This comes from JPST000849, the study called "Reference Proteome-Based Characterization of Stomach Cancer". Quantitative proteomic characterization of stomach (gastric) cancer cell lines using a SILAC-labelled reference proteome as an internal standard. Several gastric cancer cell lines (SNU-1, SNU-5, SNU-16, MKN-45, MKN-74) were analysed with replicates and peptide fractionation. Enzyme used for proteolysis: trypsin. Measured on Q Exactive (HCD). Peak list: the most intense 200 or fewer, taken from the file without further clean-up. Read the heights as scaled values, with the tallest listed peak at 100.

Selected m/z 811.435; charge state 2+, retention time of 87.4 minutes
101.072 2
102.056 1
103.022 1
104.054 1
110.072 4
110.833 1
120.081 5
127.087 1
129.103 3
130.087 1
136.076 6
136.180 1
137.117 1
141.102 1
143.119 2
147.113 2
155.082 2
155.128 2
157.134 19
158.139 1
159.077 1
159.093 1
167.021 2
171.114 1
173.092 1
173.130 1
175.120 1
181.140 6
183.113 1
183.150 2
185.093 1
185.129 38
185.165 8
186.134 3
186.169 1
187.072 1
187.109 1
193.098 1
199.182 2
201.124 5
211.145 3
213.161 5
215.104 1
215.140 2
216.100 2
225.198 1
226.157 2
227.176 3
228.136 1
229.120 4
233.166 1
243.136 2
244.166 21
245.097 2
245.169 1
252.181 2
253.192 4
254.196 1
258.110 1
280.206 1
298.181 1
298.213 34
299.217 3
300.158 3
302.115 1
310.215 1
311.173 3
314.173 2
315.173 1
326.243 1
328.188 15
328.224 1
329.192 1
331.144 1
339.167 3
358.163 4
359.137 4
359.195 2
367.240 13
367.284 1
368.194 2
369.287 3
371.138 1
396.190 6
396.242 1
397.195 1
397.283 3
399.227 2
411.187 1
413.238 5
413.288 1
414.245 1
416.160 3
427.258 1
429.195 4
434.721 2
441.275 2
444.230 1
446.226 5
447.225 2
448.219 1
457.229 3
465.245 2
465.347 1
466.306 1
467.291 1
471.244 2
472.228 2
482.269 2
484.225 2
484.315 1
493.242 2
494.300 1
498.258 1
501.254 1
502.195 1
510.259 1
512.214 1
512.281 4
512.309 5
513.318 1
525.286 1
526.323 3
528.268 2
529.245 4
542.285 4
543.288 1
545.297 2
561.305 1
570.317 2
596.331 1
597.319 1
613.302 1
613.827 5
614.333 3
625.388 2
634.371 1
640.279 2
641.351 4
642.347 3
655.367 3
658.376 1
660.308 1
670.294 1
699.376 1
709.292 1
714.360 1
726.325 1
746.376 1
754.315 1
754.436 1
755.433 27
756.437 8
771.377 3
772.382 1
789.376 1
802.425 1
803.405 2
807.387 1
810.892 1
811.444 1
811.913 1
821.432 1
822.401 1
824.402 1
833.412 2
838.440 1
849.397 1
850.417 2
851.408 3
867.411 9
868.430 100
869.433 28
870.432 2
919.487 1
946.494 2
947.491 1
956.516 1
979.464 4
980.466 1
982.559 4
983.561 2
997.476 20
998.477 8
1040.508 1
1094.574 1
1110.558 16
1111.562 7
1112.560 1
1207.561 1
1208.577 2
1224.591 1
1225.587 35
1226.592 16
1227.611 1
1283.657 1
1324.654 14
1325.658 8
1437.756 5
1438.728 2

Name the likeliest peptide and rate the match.
AILVDLEPGTMDSVR(+6), high, 99%

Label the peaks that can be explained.
181.140 (y(1)) | 280.206 (y(2)) | 367.240 (y(3)) | 482.269 (y(4)) | 613.302 (y(5)) | 714.360 (y(6)) | 771.377 (y(7)) | 868.430 (y(8)) | 434.721 (y(8)++) | 997.476 (y(9)) | 1110.558 (y(10)) | 1225.587 (y(11)) | 1324.654 (y(12)) | 185.129 (b(2)) | 298.213 (b(3)) | 397.283 (b(4)) | 512.309 (b(5)) | 625.388 (b(6)) | 754.436 (b(7)) | 465.245 (y(4)-NH3) | 850.417 (y(8)-H2O) | 851.408 (y(8)-NH3) | 979.464 (y(9)-H2O) | 494.300 (b(5)-H2O) | 157.134 (a(2)) | 369.287 (a(4)) | 484.315 (a(5)) | 802.425 (precursor-H2O++) | 127.087 (int(PG-CO)) | 155.082 (int(PG)) | 159.077 (int(GT)) | 185.165 (int(LV-CO)) | 187.109 (int(SV)) | 199.182 (int(IL-CO)) | 201.124 (int(DL-CO)) | 213.161 (int(LV)) | 215.104 (int(VD)) | 215.140 (int(LE-CO)) | 227.176 (int(IL)) | 229.120 (int(DL)) | 243.136 (int(LE)) | 326.243 (int(ILV)) | 328.188 (int(LVD)) | 358.163 (int(DLE)) | 441.275 (int(ILVD)) | 457.229 (int(VDLE)) | 502.195 (int(PGTMD)) | 102.056 (Imm-E) | 104.054 (Imm-M) | 158.139 (a(2) M+1) | 186.134 (b(2) M+1) | 186.169 (int(LV-CO) M+1) | 299.217 (b(3) M+1) | 329.192 (int(LVD) M+1) | 772.382 (y(7) M+1) | 869.433 (y(8) M+1) | 870.432 (y(8) M+2) | 980.466 (y(9)-H2O M+1) | 998.477 (y(9) M+1) | 1111.562 (y(10) M+1) | 1112.560 (y(10) M+2) | 1226.592 (y(11) M+1) | 1325.658 (y(12) M+1)